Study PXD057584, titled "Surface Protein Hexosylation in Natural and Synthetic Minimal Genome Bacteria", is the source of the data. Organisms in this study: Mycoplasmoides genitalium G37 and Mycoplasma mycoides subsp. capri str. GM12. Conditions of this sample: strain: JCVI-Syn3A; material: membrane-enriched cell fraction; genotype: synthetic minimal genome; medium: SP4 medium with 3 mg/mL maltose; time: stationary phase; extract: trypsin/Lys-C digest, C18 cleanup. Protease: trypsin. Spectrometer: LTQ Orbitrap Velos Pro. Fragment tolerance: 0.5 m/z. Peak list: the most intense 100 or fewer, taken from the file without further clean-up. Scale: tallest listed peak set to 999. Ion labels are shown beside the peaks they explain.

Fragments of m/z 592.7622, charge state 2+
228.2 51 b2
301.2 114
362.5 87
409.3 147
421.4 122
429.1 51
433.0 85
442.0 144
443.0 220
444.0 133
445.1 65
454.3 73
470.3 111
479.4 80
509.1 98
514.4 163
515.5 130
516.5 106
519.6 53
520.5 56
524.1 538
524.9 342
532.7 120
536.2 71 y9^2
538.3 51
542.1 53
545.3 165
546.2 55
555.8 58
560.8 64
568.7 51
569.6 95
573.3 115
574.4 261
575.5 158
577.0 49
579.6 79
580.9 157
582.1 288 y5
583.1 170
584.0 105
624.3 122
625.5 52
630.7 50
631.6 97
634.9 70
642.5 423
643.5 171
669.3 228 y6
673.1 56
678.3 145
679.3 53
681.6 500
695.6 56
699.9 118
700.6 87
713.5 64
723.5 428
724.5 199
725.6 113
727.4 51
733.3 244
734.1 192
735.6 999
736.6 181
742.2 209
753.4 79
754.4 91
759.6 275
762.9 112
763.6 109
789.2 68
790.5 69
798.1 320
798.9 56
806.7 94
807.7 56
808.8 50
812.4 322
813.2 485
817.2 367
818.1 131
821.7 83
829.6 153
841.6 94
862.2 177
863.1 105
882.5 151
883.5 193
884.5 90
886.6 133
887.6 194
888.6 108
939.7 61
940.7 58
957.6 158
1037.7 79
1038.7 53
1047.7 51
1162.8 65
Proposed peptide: LNQC(cam)SGAC(cam)FK [high]
Modified residues: carbamidomethylation on C4 and carbamidomethylation on C8
Theoretical neutral mass: 1183.5114 Da
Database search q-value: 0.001
Observed mass: 1183.510 Da
Peptide ends: one end was not made by the enzyme
Residues whose order the peaks leave open: Q3-C4, G6-K10